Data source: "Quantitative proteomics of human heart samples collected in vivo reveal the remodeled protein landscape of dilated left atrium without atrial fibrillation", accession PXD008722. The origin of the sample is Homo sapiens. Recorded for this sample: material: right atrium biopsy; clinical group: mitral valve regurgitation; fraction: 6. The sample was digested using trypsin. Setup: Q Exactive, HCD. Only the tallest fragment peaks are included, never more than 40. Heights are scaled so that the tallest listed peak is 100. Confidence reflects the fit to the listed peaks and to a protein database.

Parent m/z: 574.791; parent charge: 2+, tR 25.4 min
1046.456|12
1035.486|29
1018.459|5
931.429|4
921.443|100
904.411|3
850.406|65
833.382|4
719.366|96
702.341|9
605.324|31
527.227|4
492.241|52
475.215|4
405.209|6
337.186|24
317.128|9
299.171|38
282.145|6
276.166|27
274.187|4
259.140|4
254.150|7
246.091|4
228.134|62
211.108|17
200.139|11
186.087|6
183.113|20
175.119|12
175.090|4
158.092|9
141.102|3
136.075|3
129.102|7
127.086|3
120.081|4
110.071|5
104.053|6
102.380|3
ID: LNAMNISETR
Match probability: 99%
Cleavages seen: 9 of 9
Source protein: Nebulin-related-anchoring protein (NRAP, Q86VF7)
Protein's organism: Homo sapiens
Measured neutral mass: 1147.567 Da
Peak identities:
921.443  y_8+
719.366  y_6+
850.406  y_7+
228.134  b_2+
492.241  y_4+
299.171  b_3+
605.324  y_5+
1035.486  y_9+
276.166  y_2+
211.108  b_2-NH3+
175.119  y_1+
200.139  a_2+
702.341  y_6-NH3+
158.092  y_1-NH3+
317.128  NAM internal
186.087  NA internal
104.053  imm. M
405.209  y_3+
282.145  b_3-NH3+
1018.459  y_9-NH3+
527.227  b_5-NH3+
475.215  y_4-NH3+
833.382  y_7-NH3+
246.091  MN internal
259.140  y_2-NH3+
904.411  y_8-NH3+